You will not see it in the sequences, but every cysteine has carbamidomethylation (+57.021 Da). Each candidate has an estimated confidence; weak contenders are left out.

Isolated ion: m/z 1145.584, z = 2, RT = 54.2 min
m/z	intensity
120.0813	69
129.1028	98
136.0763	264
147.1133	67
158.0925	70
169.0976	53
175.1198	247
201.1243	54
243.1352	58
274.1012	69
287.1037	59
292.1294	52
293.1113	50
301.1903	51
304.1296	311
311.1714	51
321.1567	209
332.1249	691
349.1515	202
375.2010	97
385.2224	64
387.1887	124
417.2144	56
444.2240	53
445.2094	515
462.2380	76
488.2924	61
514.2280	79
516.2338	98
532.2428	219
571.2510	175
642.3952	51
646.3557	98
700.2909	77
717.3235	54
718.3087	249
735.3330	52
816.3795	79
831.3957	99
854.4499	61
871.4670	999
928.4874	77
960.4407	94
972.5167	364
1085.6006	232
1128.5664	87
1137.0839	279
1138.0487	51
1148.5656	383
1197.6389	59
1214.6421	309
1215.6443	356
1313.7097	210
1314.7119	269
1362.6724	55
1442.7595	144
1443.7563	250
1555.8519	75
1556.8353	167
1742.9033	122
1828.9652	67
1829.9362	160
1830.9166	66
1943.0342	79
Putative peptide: no confident match
Observed mass: 2289.153 Da

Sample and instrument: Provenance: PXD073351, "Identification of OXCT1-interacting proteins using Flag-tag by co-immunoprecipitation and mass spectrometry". The sample is from Homo sapiens. Experimental condition: strain: Huh7; material: cells; extract: Flag immunoprecipitate, in-gel trypsin digest. The peptides result from digestion with trypsin. Recorded with HCD fragmentation (instrument: Q Exactive HF-X).